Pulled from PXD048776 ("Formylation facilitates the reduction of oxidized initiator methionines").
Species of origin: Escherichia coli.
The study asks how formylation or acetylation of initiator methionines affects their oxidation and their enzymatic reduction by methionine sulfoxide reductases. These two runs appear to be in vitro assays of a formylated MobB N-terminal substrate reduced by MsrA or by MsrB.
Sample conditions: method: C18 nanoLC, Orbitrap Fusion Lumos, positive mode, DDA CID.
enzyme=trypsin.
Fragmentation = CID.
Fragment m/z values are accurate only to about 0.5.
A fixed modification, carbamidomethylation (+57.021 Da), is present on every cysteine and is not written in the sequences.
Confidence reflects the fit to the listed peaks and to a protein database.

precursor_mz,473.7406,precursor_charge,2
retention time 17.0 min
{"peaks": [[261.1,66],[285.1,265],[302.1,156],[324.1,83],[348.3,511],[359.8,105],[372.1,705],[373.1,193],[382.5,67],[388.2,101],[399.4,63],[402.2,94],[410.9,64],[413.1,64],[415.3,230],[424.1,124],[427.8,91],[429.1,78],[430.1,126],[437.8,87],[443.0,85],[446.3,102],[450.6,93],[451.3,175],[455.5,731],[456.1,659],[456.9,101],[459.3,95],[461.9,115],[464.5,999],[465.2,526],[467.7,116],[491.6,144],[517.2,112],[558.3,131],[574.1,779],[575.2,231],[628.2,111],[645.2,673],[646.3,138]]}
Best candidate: VW(+15.99)QQQGGK, probability 0.90
PTMs: oxidation on W2
Precursor mass error: -0.2 ppm
Backbone bonds with an ion: 5 of 7
Species: Escherichia coli
Measured neutral mass: 945.467 Da
Order taken from the database: G6-K8
Labelled peaks: 261.1 -> y3, 517.2 -> y5, 645.2 -> y6, 424.1 -> y7²⁺, 302.1 -> b2, 430.1 -> b3, 558.3 -> b4, 413.1 -> b3-NH3, 402.2 -> a3, 464.5 -> p-H2O²⁺, 646.3 -> y6 iso1